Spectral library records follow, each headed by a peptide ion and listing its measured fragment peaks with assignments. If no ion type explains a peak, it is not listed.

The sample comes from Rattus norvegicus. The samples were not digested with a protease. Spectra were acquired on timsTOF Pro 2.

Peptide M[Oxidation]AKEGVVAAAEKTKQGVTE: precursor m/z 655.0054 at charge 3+
#1 414.227  2 internal-KEGV
#2 632.298  4 b6
#3 731.366  7 b7
#4 744.396  6 y15^2
#5 762.397  9 y7
#6 770.906  2 b15-18^2
#7 802.411  8 b8
#8 808.436  3 b16^2
#9 872.469  5 y8-18
#10 873.472  6 b9
#11 890.480  2 y8
#12 1019.531  4 y9
#13 1073.529  4 b11
#14 1090.558  2 y10
#15 1331.708  5 y13
#16 1616.829  4 y16
#17 1686.906  6 a17
#18 1714.900  6 b17
#19 1744.933  4 y17
#20 1963.005  100 p
Confidence: 0.99

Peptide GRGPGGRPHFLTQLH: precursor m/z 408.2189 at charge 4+
#1 269.158  11 y2
#2 368.202  9 b4
#3 428.214  10 b9-17^2
#4 482.243  20 b6
#5 487.746  16 y8-18^2
#6 498.259  26 y4
#7 593.331  13 y5-18
#8 596.320  19 internal-PHFLT
#9 611.347  6 y5
#10 621.315  12 b7-17
#11 638.338  20 b7
#12 718.369  10 b8-17
#13 735.390  20 b8
#14 844.445  100 a9
#15 872.444  99 b9
#16 991.516  82 a10
#17 1019.525  47 b10
#18 1132.599  6 b11
#19 1205.636  21 y10
#20 1215.645  19 b12-18
#21 1233.644  15 b12
Confidence: 0.99

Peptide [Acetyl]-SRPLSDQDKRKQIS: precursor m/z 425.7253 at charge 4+
#1 286.147  25 b2
#2 383.197  37 b3
#3 468.281  41 a4
#4 492.775  18 y8-18^2
#5 496.279  37 b4
#6 501.784  26 y8^2
#7 550.290  47 y9-18^2
#8 565.300  21 b5-18
#9 583.313  21 b5
#10 759.472  27 y6
#11 874.513  44 y7
#12 985.521  41 y8-17
#13 1100.562  23 y9-17
#14 1117.576  44 y9
#15 1187.594  43 y10-17
#16 1204.612  100 y10
#17 1317.709  34 y11
#18 1353.711  17 b11
Confidence: 0.99

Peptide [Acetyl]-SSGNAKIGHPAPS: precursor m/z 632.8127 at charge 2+
#1 371.191  12 y4
#2 459.182  21 b5
#3 496.249  8 b10^2
#4 565.257  13 y6
#5 678.347  21 y7
#6 757.382  26 b8
#7 789.426  12 y8-17
#8 806.444  20 y8
#9 894.437  100 b9
#10 1034.525  43 a11
#11 1062.534  99 b11
#12 1135.576  15 y12
Confidence: 0.99